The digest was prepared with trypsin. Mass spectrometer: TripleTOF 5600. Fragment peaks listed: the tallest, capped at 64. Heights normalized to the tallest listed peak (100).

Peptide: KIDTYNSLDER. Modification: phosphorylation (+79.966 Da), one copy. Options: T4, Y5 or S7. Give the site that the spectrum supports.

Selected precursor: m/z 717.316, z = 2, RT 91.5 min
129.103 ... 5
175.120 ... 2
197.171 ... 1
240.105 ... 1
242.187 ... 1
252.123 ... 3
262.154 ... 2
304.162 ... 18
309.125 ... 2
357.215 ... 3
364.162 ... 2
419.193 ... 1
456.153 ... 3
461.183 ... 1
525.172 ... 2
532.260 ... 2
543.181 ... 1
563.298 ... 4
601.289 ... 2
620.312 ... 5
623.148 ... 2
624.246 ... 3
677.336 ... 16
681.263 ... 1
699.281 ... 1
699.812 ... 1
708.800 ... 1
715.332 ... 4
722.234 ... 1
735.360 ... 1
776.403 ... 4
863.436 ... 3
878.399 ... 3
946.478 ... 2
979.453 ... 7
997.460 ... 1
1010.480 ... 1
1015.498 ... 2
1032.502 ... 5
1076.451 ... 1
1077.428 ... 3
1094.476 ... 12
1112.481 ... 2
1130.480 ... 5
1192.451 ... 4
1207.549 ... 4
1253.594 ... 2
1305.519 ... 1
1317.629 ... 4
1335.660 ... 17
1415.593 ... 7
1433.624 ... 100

The observation of y5 at 699.281 and b6 at 735.360 is consistent with S7 and inconsistent with Y5. ion(s): y5 at 699.281 and b6 at 735.360 | fits: S7 | does not fit: T4. It sits on S7: KIDTYNS[Phospho]LDER.

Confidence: 99%
Peak assignments: 175.120 (y1), 304.162 (y2), 419.193 (y3), 699.281 (y5), 1077.428 (y8), 1192.451 (y9), 1305.519 (y10), 242.187 (b2), 357.215 (b3), 735.360 (b6), 1130.480 (b9), 601.289 (y5-H3PO4), 681.263 (y5-H2O), 715.332 (y6-H3PO4), 878.399 (y7-H3PO4), 979.453 (y8-H3PO4), 1094.476 (y9-H3PO4), 1207.549 (y10-H3PO4), 1032.502 (b9-H3PO4), 1112.481 (b9-H2O), 708.800 (precursor-NH3++)